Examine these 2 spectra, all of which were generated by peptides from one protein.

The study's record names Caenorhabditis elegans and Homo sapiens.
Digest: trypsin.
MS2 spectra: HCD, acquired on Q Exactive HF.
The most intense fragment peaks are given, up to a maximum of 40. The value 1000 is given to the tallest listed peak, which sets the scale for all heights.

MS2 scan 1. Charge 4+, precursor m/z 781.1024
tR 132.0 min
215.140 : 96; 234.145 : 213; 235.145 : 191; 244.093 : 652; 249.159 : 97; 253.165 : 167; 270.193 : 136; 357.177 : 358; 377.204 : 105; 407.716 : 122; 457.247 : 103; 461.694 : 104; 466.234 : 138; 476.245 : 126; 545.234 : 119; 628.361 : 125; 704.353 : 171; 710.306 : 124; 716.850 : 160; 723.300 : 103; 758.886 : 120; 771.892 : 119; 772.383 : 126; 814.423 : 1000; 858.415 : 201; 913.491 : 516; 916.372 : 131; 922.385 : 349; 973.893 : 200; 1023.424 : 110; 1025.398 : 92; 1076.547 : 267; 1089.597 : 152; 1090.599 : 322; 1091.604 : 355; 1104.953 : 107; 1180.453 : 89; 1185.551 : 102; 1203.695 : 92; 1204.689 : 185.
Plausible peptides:
  IRPFNADVYVDWAEHQEEPDEDTMSK: 0.99
Interpreted peaks: 234.145 -> y2+, 253.165 -> b2-NH3+, 270.193 -> b2+, 407.716 -> b7++, 457.247 -> b8++, 461.694 -> y8++, 466.234 -> y4+, 545.234 -> PFNAD internal, 628.361 -> b5+, 710.306 -> y6+, 723.300 -> y12++, 814.423 -> b7+, 913.491 -> b8+, 916.372 -> y15++, 922.385 -> y8+, 973.893 -> y16++, 1023.424 -> y17++, 1076.547 -> b9+, 1104.953 -> y18++, 1180.453 -> y10+

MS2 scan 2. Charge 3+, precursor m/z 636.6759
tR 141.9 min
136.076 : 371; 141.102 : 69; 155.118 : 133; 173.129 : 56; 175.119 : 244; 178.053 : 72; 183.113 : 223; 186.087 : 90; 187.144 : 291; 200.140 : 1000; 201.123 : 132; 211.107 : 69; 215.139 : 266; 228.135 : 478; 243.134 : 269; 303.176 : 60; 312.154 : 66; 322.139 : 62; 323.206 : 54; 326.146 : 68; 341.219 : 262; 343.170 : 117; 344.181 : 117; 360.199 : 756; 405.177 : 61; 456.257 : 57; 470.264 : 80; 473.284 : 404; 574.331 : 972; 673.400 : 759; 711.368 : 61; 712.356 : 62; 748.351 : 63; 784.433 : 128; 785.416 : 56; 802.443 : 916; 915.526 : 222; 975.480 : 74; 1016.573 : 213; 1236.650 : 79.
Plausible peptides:
  NLLETTGYTIEVTIGQR: 0.99
Interpreted peaks: 136.076 -> imm Y, 173.129 -> VT-CO internal, 175.119 -> y1+, 183.113 -> VT-H2O internal, 186.087 -> GQ internal, 187.144 -> TI-CO internal, 200.140 -> a2+, 201.123 -> VT internal, 211.107 -> b2-NH3+, 215.139 -> TI internal, 228.135 -> b2+, 243.134 -> LE internal, 303.176 -> y2+, 322.139 -> TGY internal, 323.206 -> b3-H2O+, 341.219 -> b3+, 343.170 -> y3-NH3+, 344.181 -> LET internal, 360.199 -> y3+, 456.257 -> y4-NH3+, 470.264 -> b4+, 473.284 -> y4+, 574.331 -> y5+, 673.400 -> y6+, 711.368 -> b7-H2O+, 712.356 -> b7-NH3+, 784.433 -> y7-H2O+, 785.416 -> y7-NH3+, 802.443 -> y7+, 915.526 -> y8+, 975.480 -> b9-H2O+, 1016.573 -> y9+, 1236.650 -> y11+

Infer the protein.
RRM domain-containing protein (hrpr-1, Q9NLD1, Caenorhabditis elegans).

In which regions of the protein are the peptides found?
NLLETTGYTIEVTIGQR (163-179), IRPFNADVYVDWAEHQEEPDEDTMSK (350-375).

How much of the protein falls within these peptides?
They account for 43 of the protein's 611 residues (7%).